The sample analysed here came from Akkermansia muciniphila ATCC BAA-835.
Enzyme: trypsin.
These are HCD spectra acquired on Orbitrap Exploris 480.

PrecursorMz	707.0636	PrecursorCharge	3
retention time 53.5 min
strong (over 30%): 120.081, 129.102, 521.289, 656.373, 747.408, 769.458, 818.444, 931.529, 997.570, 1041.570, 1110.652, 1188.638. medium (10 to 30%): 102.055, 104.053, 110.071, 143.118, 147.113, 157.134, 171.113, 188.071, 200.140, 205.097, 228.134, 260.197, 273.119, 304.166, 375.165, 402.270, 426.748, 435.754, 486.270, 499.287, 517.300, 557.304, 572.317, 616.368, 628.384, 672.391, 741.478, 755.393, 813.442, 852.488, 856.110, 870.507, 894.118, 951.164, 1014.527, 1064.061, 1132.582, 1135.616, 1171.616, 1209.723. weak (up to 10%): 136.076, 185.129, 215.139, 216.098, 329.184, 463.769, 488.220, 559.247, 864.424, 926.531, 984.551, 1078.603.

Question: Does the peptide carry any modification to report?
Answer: Modifications to report: none.

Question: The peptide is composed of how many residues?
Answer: 20 residues long.

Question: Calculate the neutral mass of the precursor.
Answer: It comes to 2118.169 Da, via (m/z − 1.00728) × 3.

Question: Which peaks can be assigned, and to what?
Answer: y1 +K (147.113) | y2 +I (260.197) | y4 +AA (402.270) | y5 +D (517.300) | y6 +V (616.368) | y7 +M (747.408) | y8 +A (818.444) | y9 +L (931.529) | y10 +F (1078.603) | y11 +G (1135.616) | b4 (486.270) | b5 +A (557.304) | b6 +V (656.373) | b7 +I (769.458) | b8 +T (870.507) | b8++ (435.754) | b9 +N (984.551) | b10 +G (1041.570) | b10++ (521.289) | b11 +F (1188.638) | y1-H2O (129.102) | y5-H2O (499.287) | b8-H2O (852.488) | b8-H2O++ (426.748) | b11-NH3 (1171.616) | internal-AV-CO (143.118) | internal-LA-CO (157.134) | internal-AV (171.113) | internal-LA (185.129) | internal-IT (215.139) | internal-TN (216.098) | internal-TNG (273.119) | internal-ITN (329.184) | immonium M (104.053) | immonium F (120.081)

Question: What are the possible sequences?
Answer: RITDAVITNGFLAMVDAAIK (confidence 0.90)
Likely also present: KQSIGGELLALVW [z=2] - y1 (205.097) | y2 (304.166) | b8 (813.442) | b9 (926.531) | b10 (997.570) | b11 (1110.652) | b12 (1209.723)